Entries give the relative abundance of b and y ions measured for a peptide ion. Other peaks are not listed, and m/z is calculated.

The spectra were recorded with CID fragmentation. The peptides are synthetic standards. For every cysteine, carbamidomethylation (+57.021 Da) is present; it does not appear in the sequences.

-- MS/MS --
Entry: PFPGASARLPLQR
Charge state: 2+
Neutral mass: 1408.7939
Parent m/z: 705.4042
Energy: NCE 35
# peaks
245.128 = 0.08 "b2";
303.178 = 0.04 "y2";
342.181 = 0.03 "b3";
399.203 = 0.02 "b4";
416.262 = 0.03 "y3";
427.272 = 0.04 "y7++";
449.251 = 0.03 "b9++";
470.240 = 0.09 "b5";
497.777 = 0.03 "b10++";
506.307 = 0.04 "y9++";
513.314 = 0.26 "y4";
554.319 = 0.06 "b11++";
557.272 = 0.05 "b6";
583.344 = 1.00 "y11++";
618.348 = 0.13 "b12++";
626.398 = 0.27 "y5";
628.309 = 0.06 "b7";
656.878 = 0.25 "y12++";
782.500 = 0.06 "y6";
784.410 = 0.14 "b8";
853.537 = 0.03 "y7";
897.494 = 0.13 "b9";
940.569 = 0.05 "y8";
994.547 = 0.05 "b10";
1011.606 = 0.03 "y9";
1068.627 = 0.02 "y10";
1107.631 = 0.03 "b11";
1165.680 = 0.26 "y11";
1235.690 = 0.22 "b12"

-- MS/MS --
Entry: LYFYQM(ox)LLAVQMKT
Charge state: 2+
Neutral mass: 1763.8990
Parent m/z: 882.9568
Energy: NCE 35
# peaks
248.160 = 0.01 "y2";
277.155 = 0.06 "b2";
379.201 = 0.15 "y3";
424.223 = 0.10 "b3";
452.270 = 0.01 "y8++";
507.260 = 0.71 "y4";
525.788 = 0.01 "y9++";
587.286 = 0.03 "b4";
589.817 = 0.04 "y10++";
606.328 = 0.41 "y5";
671.349 = 0.07 "y11++";
677.365 = 0.71 "y6";
715.345 = 0.08 "b5";
744.883 = 0.31 "y12++";
790.449 = 0.23 "y7";
823.428 = 0.02 "b13++";
826.415 = 0.06 "y13++";
862.380 = 0.11 "b6";
903.533 = 0.13 "y8";
975.464 = 0.20 "b7";
1050.569 = 0.22 "y9";
1088.548 = 0.53 "b8";
1159.586 = 0.46 "b9";
1178.627 = 0.20 "y10";
1258.654 = 1.00 "b10";
1341.691 = 0.19 "y11";
1386.713 = 0.19 "b11";
1488.759 = 0.10 "y12";
1517.753 = 0.27 "b12";
1651.822 = 0.01 "y13"

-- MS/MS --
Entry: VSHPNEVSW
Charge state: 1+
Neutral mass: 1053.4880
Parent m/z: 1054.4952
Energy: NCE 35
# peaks
324.167 = 0.08 "b3";
391.198 = 0.01 "y3";
421.219 = 0.01 "b4";
520.240 = 0.01 "y4";
535.262 = 0.05 "b5";
634.283 = 0.04 "y5";
664.305 = 0.32 "b6";
731.336 = 0.89 "y6";
763.373 = 1.00 "b7";
850.405 = 0.77 "b8";
868.395 = 0.31 "y7";
955.427 = 0.05 "y8"

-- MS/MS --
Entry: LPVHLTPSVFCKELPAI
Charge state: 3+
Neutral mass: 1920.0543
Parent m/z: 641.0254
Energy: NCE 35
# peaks
203.139 = 0.04 "y2";
211.144 = 0.01 "b2";
224.139 = 0.01 "b4++";
300.192 = 1.00 "y3";
310.213 = 0.02 "b3";
331.205 = 0.01 "b6++";
379.732 = 0.03 "b7++";
413.276 = 0.10 "y4";
415.726 = 0.09 "y7++";
423.248 = 0.08 "b8++";
447.271 = 0.02 "b4";
472.782 = 0.24 "b9++";
489.260 = 0.47 "y8++";
538.794 = 0.09 "y9++";
542.318 = 0.12 "y5";
560.355 = 0.06 "b5";
582.310 = 0.09 "y10++";
626.331 = 0.35 "b11++";
630.836 = 0.21 "y11++";
661.403 = 0.09 "b6";
670.413 = 0.13 "y6";
681.360 = 0.03 "y12++";
690.379 = 0.08 "b12++";
737.902 = 0.02 "y13++";
754.900 = 0.23 "b13++";
758.456 = 0.01 "b7";
830.444 = 0.26 "y7";
845.488 = 0.07 "b8";
859.969 = 0.07 "b15++";
904.492 = 0.04 "y16++";
944.556 = 0.21 "b9";
977.512 = 0.20 "y8";
1076.581 = 0.01 "y9";
1091.625 = 0.05 "b10";
1163.613 = 0.01 "y10";
1251.655 = 0.01 "b11";
1260.666 = 0.01 "y11";
1379.750 = 0.01 "b12"

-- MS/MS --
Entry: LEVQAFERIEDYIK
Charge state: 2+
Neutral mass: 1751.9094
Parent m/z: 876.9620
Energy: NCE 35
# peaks
260.197 = 0.02 "y2";
342.202 = 0.01 "b3";
423.260 = 0.38 "y3";
470.261 = 0.01 "b4";
487.259 = 0.02 "b8++";
533.282 = 0.01 "y8++";
538.287 = 0.11 "y4";
541.298 = 0.02 "b5";
543.801 = 0.01 "b9++";
606.817 = 0.01 "y9++";
608.322 = 0.02 "b10++";
642.335 = 0.01 "y10++";
665.836 = 0.11 "b11++";
667.330 = 0.05 "y5";
688.366 = 0.02 "b6";
706.364 = 0.03 "y11++";
747.367 = 0.07 "b12++";
755.899 = 0.39 "y12++";
780.414 = 0.03 "y6";
803.909 = 0.01 "b13++";
817.409 = 0.02 "b7";
820.420 = 0.03 "y13++";
936.515 = 0.08 "y7";
973.510 = 0.06 "b8";
1065.557 = 0.04 "y8";
1086.594 = 0.07 "b9";
1212.626 = 0.06 "y9";
1215.637 = 0.22 "b10";
1283.663 = 0.06 "y10";
1330.664 = 1.00 "b11";
1411.722 = 0.03 "y11";
1493.727 = 0.21 "b12";
1510.790 = 0.01 "y12";
1606.811 = 0.23 "b13"

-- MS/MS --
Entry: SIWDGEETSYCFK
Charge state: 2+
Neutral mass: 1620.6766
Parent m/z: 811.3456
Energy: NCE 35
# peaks
294.181 = 0.02 "y2";
387.203 = 0.02 "b3";
403.181 = 0.01 "y6++";
454.212 = 0.11 "y3";
502.230 = 0.04 "b4";
532.224 = 0.01 "y8++";
559.251 = 0.01 "b5";
560.734 = 0.01 "y9++";
617.275 = 0.15 "y4";
618.248 = 0.03 "y10++";
688.294 = 0.05 "b6";
704.307 = 0.15 "y5";
711.288 = 1.00 "y11++";
767.830 = 0.01 "y12++";
805.355 = 0.06 "y6";
817.336 = 0.01 "b7";
918.384 = 0.05 "b8";
934.398 = 0.18 "y7";
1005.416 = 0.03 "b9";
1063.440 = 0.06 "y8";
1120.462 = 0.18 "y9";
1168.479 = 0.03 "b10";
1235.489 = 0.16 "y10";
1328.510 = 0.03 "b11";
1421.568 = 0.08 "y11";
1475.578 = 0.02 "b12"

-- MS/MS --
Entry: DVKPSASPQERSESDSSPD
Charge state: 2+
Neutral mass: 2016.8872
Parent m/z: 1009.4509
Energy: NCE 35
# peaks
318.130 = 0.01 "y3";
343.198 = 0.01 "b3";
405.162 = 0.01 "y4";
440.250 = 0.01 "b4";
490.202 = 0.01 "y9++";
520.189 = 0.01 "y5";
520.256 = 0.01 "b10++";
527.282 = 0.01 "b5";
554.723 = 0.01 "y10++";
598.307 = 0.02 "b11++";
598.320 = 0.02 "b6";
607.221 = 0.01 "y6";
618.752 = 0.01 "y11++";
641.823 = 0.01 "b12++";
667.279 = 0.02 "y12++";
685.352 = 0.02 "b7";
706.344 = 0.01 "b13++";
710.795 = 0.01 "y13++";
736.263 = 0.01 "y7";
746.313 = 0.01 "y14++";
749.860 = 0.09 "b14++";
782.404 = 0.01 "b8";
789.829 = 0.01 "y15++";
807.374 = 0.31 "b15++";
823.295 = 0.01 "y8";
838.356 = 0.34 "y16++";
850.890 = 0.06 "b16++";
894.406 = 0.29 "b17++";
902.403 = 0.30 "y17++";
910.463 = 0.01 "b9";
942.932 = 0.13 "b18++";
951.937 = 1.00 "y18++";
979.396 = 0.06 "y9";
1039.505 = 0.02 "b10";
1108.439 = 0.02 "y10";
1195.607 = 0.02 "b11";
1236.497 = 0.01 "y11";
1282.639 = 0.01 "b12";
1333.550 = 0.17 "y12";
1411.681 = 0.05 "b13";
1420.582 = 0.11 "y13";
1491.619 = 0.03 "y14";
1498.713 = 0.01 "b14";
1578.651 = 0.03 "y15";
1613.740 = 0.02 "b15";
1675.704 = 0.38 "y16";
1700.772 = 0.01 "b16";
1787.804 = 0.01 "b17";
1803.799 = 0.01 "y17"

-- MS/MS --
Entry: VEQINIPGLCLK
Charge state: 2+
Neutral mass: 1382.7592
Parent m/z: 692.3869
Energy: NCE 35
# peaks
229.118 = 0.05 "b2";
260.197 = 0.02 "y2";
357.177 = 0.27 "b3";
420.228 = 0.23 "y3";
470.261 = 0.15 "b4";
514.302 = 0.02 "y9++";
533.312 = 0.05 "y4";
578.331 = 0.33 "y10++";
584.304 = 0.26 "b5";
590.333 = 0.08 "y5";
642.853 = 0.04 "y11++";
687.386 = 1.00 "y6";
697.388 = 0.16 "b6";
794.441 = 0.04 "b7";
800.470 = 0.27 "y7";
851.462 = 0.01 "b8";
914.513 = 0.61 "y8";
964.546 = 0.17 "b9";
1027.597 = 0.23 "y9";
1124.577 = 0.06 "b10";
1155.655 = 0.07 "y10";
1237.661 = 0.08 "b11"

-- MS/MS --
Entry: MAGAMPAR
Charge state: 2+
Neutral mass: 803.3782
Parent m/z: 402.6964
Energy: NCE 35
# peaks
175.119 = 0.20 "y1";
203.085 = 0.33 "b2";
237.628 = 0.01 "y4++";
246.156 = 0.01 "y2";
260.106 = 0.07 "b3";
273.147 = 0.01 "y5++";
301.658 = 0.01 "y6++";
331.143 = 0.21 "b4";
337.176 = 0.02 "y7++";
343.209 = 0.34 "y3";
462.184 = 0.19 "b5";
474.249 = 0.43 "y4";
545.286 = 0.07 "y5";
559.237 = 0.01 "b6";
602.308 = 1.00 "y6";
630.274 = 0.01 "b7";
673.345 = 0.25 "y7"

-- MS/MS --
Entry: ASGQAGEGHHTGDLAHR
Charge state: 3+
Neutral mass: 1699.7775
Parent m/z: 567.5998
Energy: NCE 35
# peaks
175.119 = 0.06 "y1";
192.111 = 0.01 "y3++";
216.098 = 0.01 "b3";
248.653 = 0.01 "y4++";
312.178 = 0.01 "y2";
334.677 = 0.01 "y6++";
344.156 = 0.13 "b4";
383.215 = 0.02 "y3";
385.201 = 0.03 "y7++";
398.173 = 0.10 "b9++";
415.194 = 0.13 "b5";
453.731 = 0.05 "y8++";
496.299 = 0.31 "y4";
517.226 = 0.11 "b11++";
545.737 = 0.07 "b12++";
550.771 = 0.45 "y10++";
601.258 = 0.01 "b7";
603.250 = 0.15 "b13++";
611.326 = 0.04 "y5";
615.292 = 0.16 "y11++";
643.803 = 0.99 "y12++";
659.792 = 0.07 "b14++";
668.347 = 0.16 "y6";
743.351 = 0.15 "y14++";
763.840 = 0.11 "b16++";
769.395 = 0.12 "y7";
771.861 = 1.00 "y15++";
795.338 = 0.02 "b9";
815.377 = 0.07 "y16++";
906.454 = 0.02 "y8";
932.397 = 0.01 "b10";
1100.534 = 0.01 "y10"

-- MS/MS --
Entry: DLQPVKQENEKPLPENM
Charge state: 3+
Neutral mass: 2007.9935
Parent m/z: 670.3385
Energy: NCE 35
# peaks
229.118 = 0.04 "b2";
264.101 = 0.06 "y2";
341.200 = 0.02 "b6++";
357.177 = 0.10 "b3";
393.144 = 0.01 "y3";
405.229 = 0.01 "b7++";
454.230 = 0.01 "b4";
469.751 = 0.01 "b8++";
479.239 = 0.01 "y8++";
490.197 = 0.30 "y4";
526.772 = 0.01 "b9++";
536.261 = 0.01 "y9++";
553.298 = 0.02 "b5";
591.293 = 0.02 "b10++";
600.782 = 0.01 "y10++";
603.281 = 0.01 "y5";
655.341 = 0.10 "b11++";
681.393 = 0.01 "b6";
700.333 = 0.06 "y6";
703.867 = 0.01 "b12++";
728.859 = 0.01 "y12++";
760.409 = 0.77 "b13++";
778.393 = 0.01 "y13++";
808.936 = 0.05 "b14++";
809.452 = 0.05 "b7";
826.919 = 1.00 "y14++";
828.428 = 0.33 "y7";
873.457 = 0.56 "b15++";
890.949 = 0.13 "y15++";
938.494 = 0.01 "b8";
947.491 = 0.01 "y16++";
957.471 = 0.01 "y8";
1052.537 = 0.01 "b9";
1071.514 = 0.01 "y9";
1181.580 = 0.04 "b10";
1200.557 = 0.01 "y10";
1309.675 = 0.01 "b11";
1406.727 = 0.01 "b12";
1519.812 = 0.01 "b13"

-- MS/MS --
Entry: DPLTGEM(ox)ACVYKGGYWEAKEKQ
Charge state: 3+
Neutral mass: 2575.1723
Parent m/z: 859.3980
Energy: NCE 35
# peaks
275.171 = 0.02 "y2";
302.177 = 0.01 "y5++";
326.171 = 0.06 "b3";
404.214 = 0.03 "y3";
427.219 = 0.11 "b4";
484.240 = 0.04 "b5";
532.309 = 0.03 "y4";
541.269 = 0.03 "y8++";
598.291 = 0.07 "y10++";
603.346 = 0.08 "y5";
613.283 = 0.06 "b6";
662.338 = 0.07 "y11++";
691.310 = 0.03 "b12++";
719.821 = 0.04 "b13++";
732.389 = 0.10 "y6";
743.870 = 0.08 "y12++";
748.331 = 0.06 "b14++";
760.318 = 0.09 "b7";
793.404 = 0.18 "y13++";
829.863 = 0.18 "b15++";
831.355 = 0.41 "b8";
873.419 = 0.07 "y14++";
908.938 = 0.13 "y15++";
918.468 = 0.10 "y7";
922.903 = 0.03 "b16++";
982.456 = 0.15 "y16++";
987.424 = 0.04 "b17++";
991.386 = 0.05 "b9";
1022.943 = 0.05 "b18++";
1046.977 = 0.08 "y17++";
1075.488 = 0.95 "y18++";
1081.531 = 0.05 "y8";
1090.454 = 0.07 "b10";
1126.012 = 1.00 "y19++";
1138.553 = 0.05 "y9";
1151.511 = 0.08 "b20++";
1182.554 = 0.17 "y20++";
1195.574 = 0.09 "y10";
1215.559 = 0.36 "b21++";
1253.518 = 0.05 "b11";
1323.669 = 0.02 "y11";
1381.613 = 0.01 "b12";
1486.733 = 0.02 "y12";
1495.656 = 0.01 "b14";
1658.719 = 0.01 "b15";
1816.869 = 0.01 "y15"

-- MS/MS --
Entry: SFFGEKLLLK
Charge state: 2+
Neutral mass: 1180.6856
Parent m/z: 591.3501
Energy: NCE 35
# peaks
235.108 = 0.11 "b2";
260.197 = 0.06 "y2";
307.734 = 0.01 "y5++";
348.671 = 0.01 "b6++";
372.255 = 0.01 "y6++";
373.281 = 0.04 "y3";
382.176 = 0.02 "b3";
400.766 = 0.04 "y7++";
405.213 = 0.01 "b7++";
439.198 = 0.01 "b4";
474.300 = 1.00 "y8++";
486.365 = 0.07 "y4";
518.297 = 0.01 "b9++";
547.834 = 0.12 "y9++";
568.240 = 0.03 "b5";
614.460 = 0.10 "y5";
696.335 = 0.01 "b6";
743.503 = 0.06 "y6";
800.524 = 0.39 "y7";
809.419 = 0.06 "b7";
922.503 = 0.11 "b8";
947.592 = 0.35 "y8";
1035.587 = 0.13 "b9";
1094.661 = 0.01 "y9"